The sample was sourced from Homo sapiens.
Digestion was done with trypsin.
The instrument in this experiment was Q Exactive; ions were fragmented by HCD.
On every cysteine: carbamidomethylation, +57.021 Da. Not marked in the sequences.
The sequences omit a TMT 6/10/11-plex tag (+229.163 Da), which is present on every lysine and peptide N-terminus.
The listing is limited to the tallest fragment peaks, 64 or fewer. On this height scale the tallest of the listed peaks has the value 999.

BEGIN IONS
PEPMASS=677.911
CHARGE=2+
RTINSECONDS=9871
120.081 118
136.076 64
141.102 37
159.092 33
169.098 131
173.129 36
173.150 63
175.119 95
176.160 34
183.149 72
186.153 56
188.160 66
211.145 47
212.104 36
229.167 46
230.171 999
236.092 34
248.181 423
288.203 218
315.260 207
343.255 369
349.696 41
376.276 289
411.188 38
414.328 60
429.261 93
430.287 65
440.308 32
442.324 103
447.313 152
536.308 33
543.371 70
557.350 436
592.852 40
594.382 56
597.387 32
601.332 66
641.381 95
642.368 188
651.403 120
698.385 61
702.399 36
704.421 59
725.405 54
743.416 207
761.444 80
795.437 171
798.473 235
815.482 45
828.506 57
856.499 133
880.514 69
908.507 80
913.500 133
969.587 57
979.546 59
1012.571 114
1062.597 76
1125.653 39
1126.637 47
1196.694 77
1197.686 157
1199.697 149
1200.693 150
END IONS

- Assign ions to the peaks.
  376.276: y(1), 447.313: y(2), 594.382: y(3), 651.403: y(4), 798.473: y(5), 913.500: y(6), 1012.571: y(7), 343.255: b(1), 442.324: b(2), 557.350: b(3), 704.421: b(4), 761.444: b(5), 908.507: b(6), 979.546: b(7), 430.287: y(2)-NH3, 315.260: a(1), 414.328: a(2), 880.514: a(6), 120.081: immonium F, 230.171: cleaved tag

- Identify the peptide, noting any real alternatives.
  LVDFGFAK
Conf.: 0.99

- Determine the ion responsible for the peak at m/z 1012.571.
  Peak at m/z 1012.571, assigned y(7): the last 7 residues (VDFGFAK), charge 1+.

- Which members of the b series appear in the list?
  b1, b2, b3, b4, b5, b6 and b7.

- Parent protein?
  cGMP-dependent protein kinase 1 (PRKG1, Q13976), residues 500 to 507; number of other genes with the same peptide: 1.

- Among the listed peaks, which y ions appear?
  y1, y2, y3, y4, y5, y6 and y7.